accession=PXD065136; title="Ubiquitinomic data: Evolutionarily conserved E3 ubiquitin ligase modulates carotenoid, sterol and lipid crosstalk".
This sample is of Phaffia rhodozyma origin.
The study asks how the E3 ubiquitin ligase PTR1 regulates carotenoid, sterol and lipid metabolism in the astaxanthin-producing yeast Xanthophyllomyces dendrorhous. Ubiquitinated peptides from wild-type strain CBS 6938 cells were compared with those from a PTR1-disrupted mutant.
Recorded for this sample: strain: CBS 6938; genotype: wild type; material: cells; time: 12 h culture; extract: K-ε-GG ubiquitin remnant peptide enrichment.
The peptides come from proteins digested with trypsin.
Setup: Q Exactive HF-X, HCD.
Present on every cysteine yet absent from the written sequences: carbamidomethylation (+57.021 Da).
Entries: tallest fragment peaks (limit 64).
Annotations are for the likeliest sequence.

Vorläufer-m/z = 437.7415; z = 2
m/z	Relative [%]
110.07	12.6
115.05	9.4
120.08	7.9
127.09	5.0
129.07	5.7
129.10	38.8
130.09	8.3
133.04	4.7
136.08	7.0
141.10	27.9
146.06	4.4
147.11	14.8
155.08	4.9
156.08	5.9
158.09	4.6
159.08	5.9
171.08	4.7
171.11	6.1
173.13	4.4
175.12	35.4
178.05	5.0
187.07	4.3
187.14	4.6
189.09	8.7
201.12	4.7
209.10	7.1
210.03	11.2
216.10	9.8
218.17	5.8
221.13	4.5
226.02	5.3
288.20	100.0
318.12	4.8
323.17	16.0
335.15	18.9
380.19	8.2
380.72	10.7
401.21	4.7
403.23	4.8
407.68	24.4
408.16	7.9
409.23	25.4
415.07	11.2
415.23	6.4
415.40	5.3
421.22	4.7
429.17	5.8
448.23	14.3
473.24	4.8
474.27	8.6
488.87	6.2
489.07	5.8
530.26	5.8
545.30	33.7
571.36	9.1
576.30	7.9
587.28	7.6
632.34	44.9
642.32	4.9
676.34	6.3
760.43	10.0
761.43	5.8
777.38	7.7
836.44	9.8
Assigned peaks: y1-17 = 158.09; y1 = 175.12; y2 = 288.20; b3 = 401.21; y3 = 403.23; y4 = 474.27; y5 = 545.30; b5 = 587.28; y6 = 632.34
Top candidate: K(gg)SAADLR
Conf.: high, 99%
Modifications: a diglycine remnant of ubiquitin on K1; Calculated mass: 873.4668 Da; Error: +1.8 ppm; Intensity explained: 33%; Cleavages seen: 6 of 6; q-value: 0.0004